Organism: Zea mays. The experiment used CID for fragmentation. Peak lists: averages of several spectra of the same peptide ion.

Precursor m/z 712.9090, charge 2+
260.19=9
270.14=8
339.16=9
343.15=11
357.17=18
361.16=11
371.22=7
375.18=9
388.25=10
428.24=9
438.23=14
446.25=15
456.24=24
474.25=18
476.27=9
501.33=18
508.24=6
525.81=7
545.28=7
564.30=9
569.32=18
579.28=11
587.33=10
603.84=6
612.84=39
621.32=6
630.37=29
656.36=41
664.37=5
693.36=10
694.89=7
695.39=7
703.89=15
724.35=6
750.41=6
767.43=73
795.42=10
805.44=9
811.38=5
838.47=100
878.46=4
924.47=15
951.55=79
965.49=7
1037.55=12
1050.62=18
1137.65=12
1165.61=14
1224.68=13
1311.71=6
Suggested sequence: LSSSVIAHELQLK [99%]
Mods: none
Elemental formula: C63H109N17O20
Theoretical neutral mass: 1423.8035 Da
Explained intensity: 83%
Assigned peaks: 838.47 y7; 951.55 y8; 767.43 y6; 656.36 y12(2+); 612.84 y11(2+); 630.37 y5; 456.24 b5-18; 501.33 y4; 474.25 b5; 1050.62 y9; 569.32 y10(2+); 357.17 b4-18; 703.89 prec-18(2+); 446.25 a5; 924.47 b9; 1165.61 b11; 1224.68 y11; 1037.55 b10; 1137.65 y10; 361.16 SSSV internal; 388.25 y3; 795.42 b8; 587.33 b6; 375.18 b4; 476.27 y8(2+); 260.19 y2; 270.14 b3-18; 525.81 y9(2+); 371.22 y3-17; 603.84 y11-18(2+); 508.24 HELQ internal; 1311.71 y12; 750.41 y6-17